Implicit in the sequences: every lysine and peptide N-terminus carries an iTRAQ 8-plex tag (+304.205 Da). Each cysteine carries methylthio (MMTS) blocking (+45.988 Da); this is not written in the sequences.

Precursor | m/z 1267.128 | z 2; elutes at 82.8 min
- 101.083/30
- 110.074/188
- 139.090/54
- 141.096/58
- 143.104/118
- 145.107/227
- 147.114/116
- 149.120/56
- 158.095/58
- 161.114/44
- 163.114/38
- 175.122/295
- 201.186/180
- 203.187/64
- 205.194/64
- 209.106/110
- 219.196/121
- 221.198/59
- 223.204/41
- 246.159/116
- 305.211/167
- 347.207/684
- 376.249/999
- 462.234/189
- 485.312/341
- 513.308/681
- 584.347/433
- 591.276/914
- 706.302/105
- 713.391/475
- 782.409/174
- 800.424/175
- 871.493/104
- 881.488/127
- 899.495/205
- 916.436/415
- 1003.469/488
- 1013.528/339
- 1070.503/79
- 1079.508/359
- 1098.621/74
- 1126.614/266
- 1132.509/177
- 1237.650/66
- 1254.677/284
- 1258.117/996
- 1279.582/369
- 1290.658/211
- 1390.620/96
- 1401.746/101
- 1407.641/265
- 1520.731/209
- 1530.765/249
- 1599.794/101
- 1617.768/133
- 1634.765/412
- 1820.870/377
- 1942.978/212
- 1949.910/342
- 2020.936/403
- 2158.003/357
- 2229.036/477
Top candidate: AHAESVNLQFESPLDEDTAR
Estimated confidence: 99%
Close rivals: none
Backbone bonds with an ion: 18 of 19
Measured neutral mass: 2532.241 Da
Order taken from the database: P13-L14
Identified fragments:
ion	m/z
immonium H	110.074
y1-NH3	158.095
y1	175.122
int HA	209.106
y2	246.159
cleaved tag	305.211
y3	347.207
b1	376.249
y4	462.234
a2	485.312
b2	513.308
b3	584.347
y5	591.276
y6	706.302
b4	713.391
b5-H2O	782.409
b5	800.424
a6	871.493
b6-H2O	881.488
b6	899.495
y8	916.436
y9	1003.469
b7	1013.528
y19-H2O^2	1070.503
y19^2	1079.508
a8	1098.621
b8	1126.614
y10	1132.509
b9-NH3	1237.650
b9	1254.677
parent-H2O^2	1258.117
y11	1279.582
y12-NH3	1390.620
b10	1401.746
y12	1407.641
y13	1520.731
b11	1530.765
b12-H2O	1599.794
y14-NH3	1617.768
y14	1634.765
y16	1820.870
b15	1942.978
y17	1949.910
y18	2020.936
y19	2158.003

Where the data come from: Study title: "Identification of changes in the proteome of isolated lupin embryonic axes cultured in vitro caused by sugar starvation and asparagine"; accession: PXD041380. Organisms in this study: Lupinus albus and Lupinus mutabilis. Recorded for this sample: material: embryonic axes; time: 96 h in vitro culture; medium: Heller medium. Enzyme: trypsin. Tandem mass spectra were obtained on Q Exactive.